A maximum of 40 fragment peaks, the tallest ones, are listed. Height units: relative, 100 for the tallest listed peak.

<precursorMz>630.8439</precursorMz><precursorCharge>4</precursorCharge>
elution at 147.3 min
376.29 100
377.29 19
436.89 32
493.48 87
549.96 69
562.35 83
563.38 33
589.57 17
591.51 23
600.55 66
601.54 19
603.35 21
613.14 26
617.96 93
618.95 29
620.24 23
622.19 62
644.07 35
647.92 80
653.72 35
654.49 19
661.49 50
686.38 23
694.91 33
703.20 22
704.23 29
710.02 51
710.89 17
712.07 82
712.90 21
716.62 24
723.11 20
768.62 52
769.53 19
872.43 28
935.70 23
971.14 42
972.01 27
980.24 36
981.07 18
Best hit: (+229.16)-INTQWLLTSGTT(+27.99)EANAWK(+229.16)
How sure: low
Lower-ranked matches: (+229.16)-INTQWLLTSGT(+27.99)TEANAWK(+229.16), very low; (+229.16)-INTQWLLTS(+27.99)GTTEANAWK(+229.16), very low
The fragments leave the site open.
Precursor neutral mass: 2519.346 Da
Peak annotations (first sequence):
376.29,y1
562.35,y2
589.57,y8^2+
617.96,y9^2+
661.49,y10^2+
712.07,y11^2+
768.62,y12^2+
686.38,b4
872.43,b5
644.07,b9^2+
723.11,b11^2+
980.24,b16^2+
935.70,b15-H2O^2+
971.14,b16-H2O^2+
377.29,y1 M+1
563.38,y2 M+1

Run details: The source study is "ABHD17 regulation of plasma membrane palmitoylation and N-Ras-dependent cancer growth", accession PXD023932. Species: Homo sapiens. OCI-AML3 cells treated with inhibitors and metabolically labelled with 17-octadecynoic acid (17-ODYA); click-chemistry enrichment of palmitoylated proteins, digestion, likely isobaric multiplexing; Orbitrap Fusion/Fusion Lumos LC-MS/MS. Sample conditions: strain: OCI-AML3; material: cells. The digestion used trypsin. Fragment ions were generated by CID. Expect fragment mass errors of up to 0.5 m/z.